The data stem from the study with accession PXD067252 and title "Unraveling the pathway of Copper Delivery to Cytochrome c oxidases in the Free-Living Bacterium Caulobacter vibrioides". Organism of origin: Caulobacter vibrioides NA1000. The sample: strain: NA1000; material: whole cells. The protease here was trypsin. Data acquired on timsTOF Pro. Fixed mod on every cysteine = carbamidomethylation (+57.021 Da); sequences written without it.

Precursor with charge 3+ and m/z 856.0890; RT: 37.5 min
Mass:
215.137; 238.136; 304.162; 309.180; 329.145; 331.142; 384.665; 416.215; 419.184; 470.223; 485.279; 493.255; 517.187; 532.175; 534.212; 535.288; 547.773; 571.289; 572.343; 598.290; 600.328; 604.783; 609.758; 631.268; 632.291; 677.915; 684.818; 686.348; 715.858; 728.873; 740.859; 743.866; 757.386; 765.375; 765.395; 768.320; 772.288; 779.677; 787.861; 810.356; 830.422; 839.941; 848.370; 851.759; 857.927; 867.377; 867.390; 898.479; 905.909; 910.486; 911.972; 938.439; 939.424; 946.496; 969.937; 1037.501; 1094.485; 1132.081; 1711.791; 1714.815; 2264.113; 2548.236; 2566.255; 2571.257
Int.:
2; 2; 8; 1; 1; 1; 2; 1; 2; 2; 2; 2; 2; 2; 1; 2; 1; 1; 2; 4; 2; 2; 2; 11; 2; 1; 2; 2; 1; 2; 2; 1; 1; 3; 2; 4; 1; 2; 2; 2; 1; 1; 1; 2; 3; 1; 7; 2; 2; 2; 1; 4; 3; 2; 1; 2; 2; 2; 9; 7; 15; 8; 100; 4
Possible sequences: {"VVATTRPETMLGDTGVAVHPDDER": "secure, 99%"}
Mods: none
Elemental formula: C107H176N32O39S
Theoretical neutral mass: 2565.2493 Da
Intensity explained: 59%
Bond coverage: 13 of 23
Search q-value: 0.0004
Precursor neutral mass: 2565.245 Da
Residues the ladder does not order: V1-R6, P7-M10, G12-D13, E23-R24
Fragment matches: 2566.255 (precursor), 631.268 (y5), 304.162 (y2), 867.390 (y7), 598.290 (y11^2+), 938.439 (y8), 768.320 (y6), 740.859 (y14^2+), 686.348 (b13^2+), 384.665 (y6^2+), 517.187 (y4-NH3), 419.184 (y3), 1037.501 (y9), 600.328 (b11^2+), 765.395 (b15^2+), 547.773 (y10^2+), 848.370 (y16-NH3^2+), 969.937 (y18^2+), 534.212 (y4)